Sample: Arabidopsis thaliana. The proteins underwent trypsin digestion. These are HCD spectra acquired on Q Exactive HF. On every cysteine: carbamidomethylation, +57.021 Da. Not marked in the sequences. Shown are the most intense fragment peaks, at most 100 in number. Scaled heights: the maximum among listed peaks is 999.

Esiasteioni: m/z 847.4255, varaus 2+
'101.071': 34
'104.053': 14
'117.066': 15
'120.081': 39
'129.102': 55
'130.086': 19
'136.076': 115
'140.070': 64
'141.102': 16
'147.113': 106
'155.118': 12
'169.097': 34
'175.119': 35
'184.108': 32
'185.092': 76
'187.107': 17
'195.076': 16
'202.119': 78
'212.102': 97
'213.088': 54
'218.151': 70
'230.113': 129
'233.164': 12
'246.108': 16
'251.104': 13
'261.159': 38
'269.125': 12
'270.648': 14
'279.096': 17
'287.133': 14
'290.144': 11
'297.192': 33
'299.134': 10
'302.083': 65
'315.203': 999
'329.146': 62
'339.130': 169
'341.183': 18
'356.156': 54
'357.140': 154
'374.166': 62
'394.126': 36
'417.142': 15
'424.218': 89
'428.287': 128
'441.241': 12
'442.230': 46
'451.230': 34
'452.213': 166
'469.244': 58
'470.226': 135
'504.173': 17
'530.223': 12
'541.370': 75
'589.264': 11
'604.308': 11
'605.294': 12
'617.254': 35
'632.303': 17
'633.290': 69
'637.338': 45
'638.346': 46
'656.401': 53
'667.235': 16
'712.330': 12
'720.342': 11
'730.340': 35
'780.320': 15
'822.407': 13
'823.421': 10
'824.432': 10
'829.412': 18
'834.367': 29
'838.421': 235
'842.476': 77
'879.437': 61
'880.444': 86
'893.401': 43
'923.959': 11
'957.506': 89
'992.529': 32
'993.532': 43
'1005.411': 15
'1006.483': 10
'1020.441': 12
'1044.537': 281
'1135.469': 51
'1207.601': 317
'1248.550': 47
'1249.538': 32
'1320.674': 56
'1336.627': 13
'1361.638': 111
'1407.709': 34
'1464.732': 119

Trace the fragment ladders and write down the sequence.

The precursor appears at m/z 847.4255 with charge 2+; its neutral mass is 1692.836 Da.

The y-ion series, read from the C-terminus, with a start of 19.018 (water plus a proton):
y1 147.113: +128.095 = K
y2 218.151: +71.038 = A
y3 315.203: +97.052 = P
y4 428.287: +113.084 = L/I
y5 541.370: +113.083 = L/I
y6 656.401: +115.031 = D
y7 842.476: +186.075 = W
y8 957.506: +115.030 = D
y9 1044.537: +87.031 = S
y10 1207.601: +163.064 = Y
y11 1320.674: +113.073 = L/I
y12 1407.709: +87.035 = S
y13 1464.732: +57.023 = G
The last y ion falls 229.11 short of MH+, which corresponds to a gap that fits Q + T (order open)

We read the b series from the N-terminus, starting from a proton (1.007):
b2 230.113: +229.106 = a gap that fits Q + T (order open)
b3 287.133: +57.020 = G
b4 374.166: +87.033 = S

Together the steps give <229.106>GSLYSDWDLLPAK, with each open stretch written as its mass. Mass does not tell L from I, so L stands for either.

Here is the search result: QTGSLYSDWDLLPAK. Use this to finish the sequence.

QT accounts for the 229.106 gap (calc. 229.106).
Whole peptide: calculated 1692.836 Da, measured 1692.836.

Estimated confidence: almost certain
Peak identities: {"315.203": "y3", "1207.601": "y10", "1044.537": "y9", "838.421": "parent-H2O^2", "357.140": "b4-NH3", "470.226": "b5-NH3", "230.113": "b2", "428.287": "y4", "1464.732": "y13", "136.076": "immonium Y", "1361.638": "b12-H2O", "147.113": "y1", "212.102": "b2-H2O", "957.506": "y8", "202.119": "a2", "842.476": "y7", "541.370": "y5", "218.151": "y2", "633.290": "b6-NH3", "374.166": "b4", "469.244": "b5-H2O", "1320.674": "y11", "129.102": "y1-H2O", "356.156": "b4-H2O", "213.088": "b2-NH3", "656.401": "y6", "1135.469": "b10-H2O", "1248.550": "b11-H2O", "1407.709": "y12", "101.071": "a1", "169.097": "PA internal", "297.192": "y3-H2O", "1249.538": "b11-NH3", "834.367": "b8-H2O", "130.086": "y1-NH3", "632.303": "b6-H2O", "504.173": "SDWD internal", "141.102": "PA-CO internal", "246.108": "TGS internal", "417.142": "DWD internal", "287.133": "b3", "251.104": "YS internal", "269.125": "b3-H2O", "1020.441": "b9-H2O", "530.223": "DWDL internal", "604.308": "y10^2"}